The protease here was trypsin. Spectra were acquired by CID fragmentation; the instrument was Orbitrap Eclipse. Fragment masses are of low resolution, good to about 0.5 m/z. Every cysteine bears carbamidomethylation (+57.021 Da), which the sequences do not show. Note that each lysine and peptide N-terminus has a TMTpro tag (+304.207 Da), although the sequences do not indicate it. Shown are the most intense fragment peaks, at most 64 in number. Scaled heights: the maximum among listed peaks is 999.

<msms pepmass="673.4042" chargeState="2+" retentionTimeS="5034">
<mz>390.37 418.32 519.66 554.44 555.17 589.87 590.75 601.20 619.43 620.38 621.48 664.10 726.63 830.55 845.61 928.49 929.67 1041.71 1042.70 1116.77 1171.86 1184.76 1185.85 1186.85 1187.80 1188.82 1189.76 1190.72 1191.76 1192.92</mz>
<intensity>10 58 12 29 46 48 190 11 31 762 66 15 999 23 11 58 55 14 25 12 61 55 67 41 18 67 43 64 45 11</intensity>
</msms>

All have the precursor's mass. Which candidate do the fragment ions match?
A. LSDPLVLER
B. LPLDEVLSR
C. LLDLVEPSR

A fits best.

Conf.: near certain
Labelled peaks: 390.37 [a1] | 418.32 [b1] | 620.38 [b3] | 621.48 [b3 iso1] | 726.63 [y6] | 830.55 [b5] | 928.49 [y8] | 1042.70 [b7] | 1171.86 [b8]